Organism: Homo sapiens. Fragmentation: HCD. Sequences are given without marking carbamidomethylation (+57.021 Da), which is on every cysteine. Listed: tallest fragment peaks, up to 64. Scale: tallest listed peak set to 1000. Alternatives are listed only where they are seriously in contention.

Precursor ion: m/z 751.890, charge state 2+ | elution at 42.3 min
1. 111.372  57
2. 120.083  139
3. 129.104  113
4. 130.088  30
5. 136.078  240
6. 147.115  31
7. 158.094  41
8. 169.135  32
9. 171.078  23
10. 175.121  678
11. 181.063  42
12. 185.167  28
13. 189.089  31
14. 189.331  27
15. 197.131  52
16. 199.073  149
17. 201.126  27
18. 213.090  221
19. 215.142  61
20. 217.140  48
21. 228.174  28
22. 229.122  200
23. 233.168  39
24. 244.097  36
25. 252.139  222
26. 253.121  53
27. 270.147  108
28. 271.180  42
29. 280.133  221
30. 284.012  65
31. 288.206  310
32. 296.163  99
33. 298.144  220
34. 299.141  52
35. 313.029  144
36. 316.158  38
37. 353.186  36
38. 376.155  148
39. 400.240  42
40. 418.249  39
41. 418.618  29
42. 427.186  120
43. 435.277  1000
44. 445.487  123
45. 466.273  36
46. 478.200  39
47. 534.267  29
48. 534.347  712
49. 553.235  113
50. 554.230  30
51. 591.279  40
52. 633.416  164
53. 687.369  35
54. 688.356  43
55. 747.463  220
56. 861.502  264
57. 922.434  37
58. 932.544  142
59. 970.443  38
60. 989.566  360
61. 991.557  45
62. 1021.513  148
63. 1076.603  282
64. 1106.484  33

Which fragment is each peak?
120.083 is immonium F, 158.094 is y(1)-NH3+, 171.078 is a(2)+, 175.121 is y(1)+, 181.063 is b(2)-H2O+, 199.073 is b(2)+, 201.126 is int VE-CO, 229.122 is int VE, 270.147 is a(3)+, 271.180 is y(2)-NH3+, 280.133 is b(3)-H2O+, 288.206 is y(2)+, 298.144 is b(3)+, 418.249 is y(3)-NH3+, 427.186 is b(4)+, 435.277 is y(3)+, 534.347 is y(4)+, 553.235 is b(6)-H2O+, 633.416 is y(5)+, 687.369 is y(13)-H2O++, 747.463 is y(6)+, 861.502 is y(7)+, 932.544 is y(8)+, 989.566 is y(9)+, 1076.603 is y(10)+

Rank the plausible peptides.
[Gln->pyro-Glu]-QSVESGANNVVFIR (confidence 99%)

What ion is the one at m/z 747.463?
Peak at m/z 747.463, assigned y(6)+: the last 6 residues (NVVFIR), charge 1+.

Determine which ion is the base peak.
The ion y(3)+ accounts for m/z 435.277: the last 3 residues (FIR), charge 1+.

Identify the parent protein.
THUMP domain-containing protein 1 (THUMPD1, Q9NXG2), residues 118 to 131.

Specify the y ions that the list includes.
y1, y2, y3, y4, y5, y6, y7, y8, y9 and y10.